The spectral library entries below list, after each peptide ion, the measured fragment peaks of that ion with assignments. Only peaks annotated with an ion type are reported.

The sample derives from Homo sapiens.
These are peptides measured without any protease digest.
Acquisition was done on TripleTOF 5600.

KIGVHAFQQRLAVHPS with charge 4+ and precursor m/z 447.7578
    120.084:4 imm F
    203.105:28 y2
    259.661:2 b5-NH3²⁺
    282.186:2 b3-NH3
    294.158:2 int. GVH
    365.199:1 int. GVHA
    370.287:2 a4
    381.250:3 b4-NH3
    398.282:2 b4
    407.238:2 int. IGVH
    518.297:2 y9²⁺
    518.310:2 b5-NH3
    529.310:3 b14³⁺
    535.337:4 b5
    560.297:1 int. FQQR
    1147.643:1 b10-H2O
    1148.643:1 b10-NH3
    1182.664:5 y10
    1253.674:6 y11
    1332.752:6 b12-NH3
    1349.789:5 b12
    1390.741:2 y12
    1420.844:3 a13
    1431.828:8 b13-NH3
    1448.850:13 b13
    1546.834:5 y14
    1568.913:1 b14-NH3
    1659.915:9 y15
    1788.018:100 prec
Match confidence: high, 99%